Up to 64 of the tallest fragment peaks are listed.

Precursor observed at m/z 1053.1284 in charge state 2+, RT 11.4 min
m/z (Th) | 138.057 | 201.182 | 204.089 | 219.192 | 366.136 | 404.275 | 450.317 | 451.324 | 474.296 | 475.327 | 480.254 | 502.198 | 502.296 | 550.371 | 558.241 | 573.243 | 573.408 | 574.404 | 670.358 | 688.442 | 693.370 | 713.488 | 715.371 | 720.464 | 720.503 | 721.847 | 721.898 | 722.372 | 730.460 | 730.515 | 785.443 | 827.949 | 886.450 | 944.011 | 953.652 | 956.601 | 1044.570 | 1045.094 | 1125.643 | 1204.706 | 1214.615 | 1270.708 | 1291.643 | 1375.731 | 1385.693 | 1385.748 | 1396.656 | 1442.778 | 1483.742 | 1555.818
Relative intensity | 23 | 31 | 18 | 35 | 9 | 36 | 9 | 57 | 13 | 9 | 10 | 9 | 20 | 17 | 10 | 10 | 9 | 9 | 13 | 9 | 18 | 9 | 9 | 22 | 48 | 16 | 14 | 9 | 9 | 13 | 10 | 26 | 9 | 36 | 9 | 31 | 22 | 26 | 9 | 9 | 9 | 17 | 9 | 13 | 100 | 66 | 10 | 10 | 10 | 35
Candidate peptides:
* [iTRAQ8plex]-VAVRPEANEDGIVK[iTRAQ8plex] (99%)
Mods: an iTRAQ 8-plex tag on the N-terminus and an iTRAQ 8-plex tag on K14; Precursor error: +15.2 ppm; Bonds covered: 9 of 13; Order not shown by the fragments: V3-R4, P5-E6, A7-E9
Interpreted peaks: 404.275 -> b1, 451.324 -> y1, 475.327 -> b2, 693.370 -> b10 2+, 720.503 -> y4, 721.898 -> b11 2+, 827.949 -> b13 2+, 956.601 -> b6, 1270.708 -> b9, 1375.731 -> y10, 1385.748 -> b10, 1442.778 -> b11, 1555.818 -> b12

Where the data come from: Source species: Arachis hypogaea. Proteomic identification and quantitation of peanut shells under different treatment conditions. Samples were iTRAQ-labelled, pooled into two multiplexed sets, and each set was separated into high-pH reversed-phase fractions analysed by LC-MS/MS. Sample conditions: run type: fraction series; material: shell; extract: high-pH reversed-phase peptide fraction; itraq channels: mixed treatment conditions. Proteins were subjected to digestion with trypsin. MS/MS acquired on TripleTOF 5600.